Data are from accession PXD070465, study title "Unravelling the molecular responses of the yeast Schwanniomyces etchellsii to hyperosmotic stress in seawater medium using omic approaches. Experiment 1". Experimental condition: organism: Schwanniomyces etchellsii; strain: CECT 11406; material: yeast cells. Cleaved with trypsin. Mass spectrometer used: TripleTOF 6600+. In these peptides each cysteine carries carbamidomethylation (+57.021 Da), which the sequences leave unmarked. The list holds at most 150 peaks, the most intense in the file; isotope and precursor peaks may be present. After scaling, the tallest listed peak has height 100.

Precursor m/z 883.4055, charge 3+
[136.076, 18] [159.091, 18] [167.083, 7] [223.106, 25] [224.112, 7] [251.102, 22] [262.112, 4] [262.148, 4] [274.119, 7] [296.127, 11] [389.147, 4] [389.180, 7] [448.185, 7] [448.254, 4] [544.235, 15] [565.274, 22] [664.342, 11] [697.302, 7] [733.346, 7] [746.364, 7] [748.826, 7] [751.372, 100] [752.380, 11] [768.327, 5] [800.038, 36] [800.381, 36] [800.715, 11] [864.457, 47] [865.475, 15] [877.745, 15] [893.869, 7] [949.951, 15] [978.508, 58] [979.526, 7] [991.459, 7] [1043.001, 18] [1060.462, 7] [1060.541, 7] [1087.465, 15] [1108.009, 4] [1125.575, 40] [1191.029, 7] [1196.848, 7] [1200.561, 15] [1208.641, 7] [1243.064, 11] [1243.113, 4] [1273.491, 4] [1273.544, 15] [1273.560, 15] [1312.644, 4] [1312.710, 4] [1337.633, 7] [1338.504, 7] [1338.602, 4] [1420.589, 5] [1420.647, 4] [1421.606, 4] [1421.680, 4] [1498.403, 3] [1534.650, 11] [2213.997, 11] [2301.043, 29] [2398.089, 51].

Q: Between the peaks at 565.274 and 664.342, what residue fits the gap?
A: The difference is 99.068, which corresponds to valine (V), residue mass 99.068.

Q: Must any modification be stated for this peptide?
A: Nope.

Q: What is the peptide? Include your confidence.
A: YSPSEADNRTTDWFNISVFNER
Posterior probability: 0.99

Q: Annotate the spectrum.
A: 136.08 is Y immonium, 159.09 is W immonium, 223.11 is a2, 251.10 is b2, 565.27 is y4, 664.34 is y5, 751.37 is y6, 752.38 is y6 13C, 800.04 is y20^3+, 864.46 is y7, 877.75 is p-17^3+, 949.95 is y15^2+, 978.51 is y8, 1043.00 is y17^2+, 1125.58 is y9, 1191.03 is y20-17^2+, 1243.06 is y21^2+, 2214.00 is y18, 2301.04 is y19, 2398.09 is y20